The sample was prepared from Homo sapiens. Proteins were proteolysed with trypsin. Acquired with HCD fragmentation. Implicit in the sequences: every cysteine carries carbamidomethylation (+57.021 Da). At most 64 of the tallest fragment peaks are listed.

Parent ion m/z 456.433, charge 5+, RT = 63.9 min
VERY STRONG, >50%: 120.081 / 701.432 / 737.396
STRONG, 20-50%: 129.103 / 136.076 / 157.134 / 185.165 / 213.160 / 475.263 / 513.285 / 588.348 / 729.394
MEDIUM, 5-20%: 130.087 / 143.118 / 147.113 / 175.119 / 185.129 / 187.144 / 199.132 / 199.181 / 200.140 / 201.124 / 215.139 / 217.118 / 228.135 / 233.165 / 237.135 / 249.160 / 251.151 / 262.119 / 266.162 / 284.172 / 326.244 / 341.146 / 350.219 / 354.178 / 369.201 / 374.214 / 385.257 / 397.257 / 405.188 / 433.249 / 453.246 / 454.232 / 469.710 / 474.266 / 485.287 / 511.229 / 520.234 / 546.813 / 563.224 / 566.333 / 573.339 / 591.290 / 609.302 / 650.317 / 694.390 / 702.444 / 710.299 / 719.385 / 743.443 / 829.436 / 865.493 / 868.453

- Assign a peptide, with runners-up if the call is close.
  NSSHHFVETFNIKPQDLHK
P(correct): 99%

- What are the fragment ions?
  120.081 = Imm-F; 129.103 = y(1)-H2O; 130.087 = y(1)-NH3; 147.113 = y(1); 199.132 = y(3)++; 266.162 = y(2)-H2O; 284.172 = y(2); 341.146 = int(PQD); 369.201 = y(6)++; 397.257 = y(3); 405.188 = b(7)++; 433.249 = y(7)++; 454.232 = int(PQDL); 469.710 = b(8)++; 511.229 = b(9)-H2O++; 520.234 = b(9)++; 546.813 = y(9)++; 591.290 = int(PQDLH); 710.299 = b(6); 719.385 = y(6)-H2O; 737.396 = y(6); 865.493 = y(7)

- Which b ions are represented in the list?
  b6, b7, b8 and b9.

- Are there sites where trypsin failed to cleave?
  Zero missed sites.

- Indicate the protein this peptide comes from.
  HAUS augmin-like complex subunit 6 (HAUS6, Q7Z4H7), residues 146 to 164.